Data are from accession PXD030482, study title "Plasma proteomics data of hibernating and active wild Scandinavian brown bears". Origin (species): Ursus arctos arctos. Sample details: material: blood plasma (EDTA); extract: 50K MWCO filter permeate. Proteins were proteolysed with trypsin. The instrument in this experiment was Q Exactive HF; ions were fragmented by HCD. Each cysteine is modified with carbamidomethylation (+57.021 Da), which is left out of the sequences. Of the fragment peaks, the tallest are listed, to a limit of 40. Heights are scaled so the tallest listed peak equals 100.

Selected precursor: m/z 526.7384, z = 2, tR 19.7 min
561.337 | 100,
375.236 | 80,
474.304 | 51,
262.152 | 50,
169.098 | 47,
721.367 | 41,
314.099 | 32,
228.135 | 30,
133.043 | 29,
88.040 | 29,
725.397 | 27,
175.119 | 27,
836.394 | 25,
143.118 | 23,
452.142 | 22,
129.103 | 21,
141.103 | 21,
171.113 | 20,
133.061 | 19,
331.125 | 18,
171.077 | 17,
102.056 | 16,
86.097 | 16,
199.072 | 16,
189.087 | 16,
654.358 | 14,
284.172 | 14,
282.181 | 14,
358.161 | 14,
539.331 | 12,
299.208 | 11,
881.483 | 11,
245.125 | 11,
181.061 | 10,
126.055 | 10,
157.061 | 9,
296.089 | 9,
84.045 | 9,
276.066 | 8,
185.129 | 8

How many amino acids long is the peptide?
The peptide has 9 residues.

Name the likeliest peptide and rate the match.
#1 ESDCSVLSR [almost certain]

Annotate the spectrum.
84.05 imm(E-H2O); 86.10 imm(L/I); 88.04 imm(D); 102.06 a1+; 133.04 imm(C(cam)); 175.12 y1+; 189.09 a2+; 199.07 b2-H2O+; 245.13 y2-NH3+; 262.15 y2+; 276.07 int(DC); 314.10 b3-H2O+; 375.24 y3+; 474.30 y4+; 561.34 y5+; 721.37 y6+; 836.39 y7+